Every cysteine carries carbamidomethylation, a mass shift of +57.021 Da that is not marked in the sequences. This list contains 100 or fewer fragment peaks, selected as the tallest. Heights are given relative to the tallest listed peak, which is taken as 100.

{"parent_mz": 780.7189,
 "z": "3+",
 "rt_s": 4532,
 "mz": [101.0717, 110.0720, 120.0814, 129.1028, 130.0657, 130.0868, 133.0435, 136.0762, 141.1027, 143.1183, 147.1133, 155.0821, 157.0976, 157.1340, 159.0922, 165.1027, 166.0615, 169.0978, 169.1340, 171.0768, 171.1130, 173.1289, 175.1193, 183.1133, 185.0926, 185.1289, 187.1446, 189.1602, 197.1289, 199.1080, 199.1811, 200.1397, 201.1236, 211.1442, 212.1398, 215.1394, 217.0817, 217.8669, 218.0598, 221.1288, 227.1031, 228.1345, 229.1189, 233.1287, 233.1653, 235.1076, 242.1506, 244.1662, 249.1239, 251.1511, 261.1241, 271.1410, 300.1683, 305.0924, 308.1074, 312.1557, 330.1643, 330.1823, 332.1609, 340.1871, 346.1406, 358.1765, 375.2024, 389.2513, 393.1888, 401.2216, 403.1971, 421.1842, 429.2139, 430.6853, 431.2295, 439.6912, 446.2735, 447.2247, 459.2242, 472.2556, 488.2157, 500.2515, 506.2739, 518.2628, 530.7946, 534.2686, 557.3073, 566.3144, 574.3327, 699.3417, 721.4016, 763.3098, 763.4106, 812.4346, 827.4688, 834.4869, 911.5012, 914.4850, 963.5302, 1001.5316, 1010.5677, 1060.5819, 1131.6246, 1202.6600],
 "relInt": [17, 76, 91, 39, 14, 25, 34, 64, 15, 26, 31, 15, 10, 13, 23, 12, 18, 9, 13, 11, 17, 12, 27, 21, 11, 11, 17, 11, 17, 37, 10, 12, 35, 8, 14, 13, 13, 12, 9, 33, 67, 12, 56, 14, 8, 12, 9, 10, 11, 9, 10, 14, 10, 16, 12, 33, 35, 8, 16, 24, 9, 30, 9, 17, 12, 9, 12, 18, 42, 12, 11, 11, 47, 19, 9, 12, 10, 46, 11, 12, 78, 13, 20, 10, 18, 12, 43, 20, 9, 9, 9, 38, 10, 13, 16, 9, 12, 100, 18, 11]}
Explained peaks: 147.11 = y1 +K; 389.25 = y2 +K[GG]; 446.27 = y3 +G; 574.33 = y4 +Q; 721.40 = y5 +F; 834.49 = y6 +L; 963.53 = y7 +E; 1060.58 = y8 +P; 530.79 = y8++; 1131.62 = y9 +A; 566.31 = y9++; 1202.66 = y10 +A; 229.12 = b2 +LD; 330.16 = b3 +T; 129.10 = y1-H2O; 130.09 = y1-NH3; 557.31 = y4-NH3; 312.16 = b3-H2O; 459.22 = b4-H2O; 763.31 = b7-H2O; 201.12 = a2; 305.09 = int. CGS; 332.16 = int. PYA; 340.19 = int. PEL; 358.18 = int. PPY; 403.20 = int. PYAA; 429.21 = int. PPYA; 500.25 = int. PPYAA; 518.26 = int. ELFQ; 101.07 = imm. Q; 120.08 = imm. F; 133.04 = imm. C(cam); 136.08 = imm. Y
Top candidate: LDTFCGSPPYAAPELFQGK[GG]K
Conf.: 99%
Elemental formula: C106H158N26O32S | Monoisotopic mass: 2339.1256 Da | Matched intensity: 52% | Cleavages seen: 12 of 19 | Residues whose order the peaks leave open: L1-D2, F4-Y10

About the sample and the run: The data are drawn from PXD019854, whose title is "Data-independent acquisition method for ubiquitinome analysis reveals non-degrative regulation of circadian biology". Taxon: Homo sapiens. The sample: strain: U2OS; material: cells; treatment: MG132 (proteasome inhibitor); dose: 10 µM; time: 4 h; medium: DMEM with 10% fetal bovine serum; extract: diGly (K-ε-GG) antibody enrichment; fraction: pool P1. Protein digestion was performed with trypsin. Instrument and fragmentation method: Q Exactive, HCD.